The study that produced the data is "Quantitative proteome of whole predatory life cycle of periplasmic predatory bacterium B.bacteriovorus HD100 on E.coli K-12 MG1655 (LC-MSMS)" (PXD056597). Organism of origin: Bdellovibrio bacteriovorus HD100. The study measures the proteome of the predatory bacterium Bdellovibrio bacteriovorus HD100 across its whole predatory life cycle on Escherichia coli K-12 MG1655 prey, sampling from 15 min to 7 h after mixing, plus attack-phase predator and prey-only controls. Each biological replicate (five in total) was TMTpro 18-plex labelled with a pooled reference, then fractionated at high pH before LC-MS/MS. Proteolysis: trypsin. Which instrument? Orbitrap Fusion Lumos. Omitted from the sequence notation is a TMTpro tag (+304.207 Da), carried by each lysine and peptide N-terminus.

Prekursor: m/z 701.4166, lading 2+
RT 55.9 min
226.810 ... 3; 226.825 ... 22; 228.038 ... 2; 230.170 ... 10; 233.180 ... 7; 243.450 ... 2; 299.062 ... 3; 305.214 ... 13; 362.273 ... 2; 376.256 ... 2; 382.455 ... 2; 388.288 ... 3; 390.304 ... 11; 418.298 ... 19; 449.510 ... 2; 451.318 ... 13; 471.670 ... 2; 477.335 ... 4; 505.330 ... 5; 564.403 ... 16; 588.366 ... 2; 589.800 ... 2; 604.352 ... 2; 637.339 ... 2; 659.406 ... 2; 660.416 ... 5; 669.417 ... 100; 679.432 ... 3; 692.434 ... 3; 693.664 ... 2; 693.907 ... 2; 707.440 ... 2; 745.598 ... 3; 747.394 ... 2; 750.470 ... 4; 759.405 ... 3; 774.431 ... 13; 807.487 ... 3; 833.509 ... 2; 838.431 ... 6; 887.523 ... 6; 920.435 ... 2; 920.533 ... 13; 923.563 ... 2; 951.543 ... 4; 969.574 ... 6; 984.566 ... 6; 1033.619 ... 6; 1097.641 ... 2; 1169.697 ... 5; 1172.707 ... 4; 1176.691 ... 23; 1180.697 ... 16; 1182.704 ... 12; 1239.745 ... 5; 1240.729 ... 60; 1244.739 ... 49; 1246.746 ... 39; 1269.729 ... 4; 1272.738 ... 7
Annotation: 451.318 = y(1) +K, 564.403 = y(2) +L, 679.432 = y(3) +D, 750.470 = y(4) +A, 418.298 = b(1) +I, 505.330 = b(2) +S, 838.431 = b(5) +M[+15.9949]AD, 833.509 = y(5)-CH4SO, 920.533 = y(6)-CH4SO, 588.366 = b(3)-CH4SO, 659.406 = b(4)-CH4SO, 774.431 = b(5)-CH4SO, 390.304 = a(1), 477.335 = a(2), 669.417 = prec-CH4SO 2+, 305.214 = cleaved tag
Match: ISM[+15.9949]ADLK [strong]
Elemental formula: C49[13C]14H110N10[15N]4O18S
Calculated monoisotopic mass: 1400.8194 Da
Matched intensity: 39%
Bonds covered: 6 of 6
Protein: Phenylalanine--tRNA ligase alpha subunit (pheS, Q6MMJ2)
Species: Bdellovibrio bacteriovorus